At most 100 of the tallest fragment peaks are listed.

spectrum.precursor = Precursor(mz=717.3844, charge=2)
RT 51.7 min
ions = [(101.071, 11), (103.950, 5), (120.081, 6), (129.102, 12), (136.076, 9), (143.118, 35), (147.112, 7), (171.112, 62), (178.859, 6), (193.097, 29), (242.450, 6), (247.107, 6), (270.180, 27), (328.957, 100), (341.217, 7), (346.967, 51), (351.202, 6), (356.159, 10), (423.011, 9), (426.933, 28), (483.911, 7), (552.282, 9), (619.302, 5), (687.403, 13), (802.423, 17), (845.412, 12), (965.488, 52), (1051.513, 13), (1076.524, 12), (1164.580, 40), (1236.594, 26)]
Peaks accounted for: Imm-Q (101.071), y1-H2O+ (129.102), Imm-Y (136.076), a2+ (143.118), y1+ (147.112), b2+ (171.112), b3+ (270.180), b4+ (341.217), y6+ (687.403), y7+ (802.423), y8+ (965.488), y9-NH3+ (1076.524), y10+ (1164.580)
Top hit: AVVAQYDADQLIK (99%)
PTMs: none
Calculated monoisotopic mass: 1432.7562 Da
Precursor error: -1.4 ppm
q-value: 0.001
Stretches of unproven order: A1-V2, A8-I12

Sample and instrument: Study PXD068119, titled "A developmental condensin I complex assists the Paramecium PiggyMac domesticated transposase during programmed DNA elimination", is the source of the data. Source species: Paramecium tetraurelia. The protease here was trypsin. Spectrometer: timsTOF Pro 2.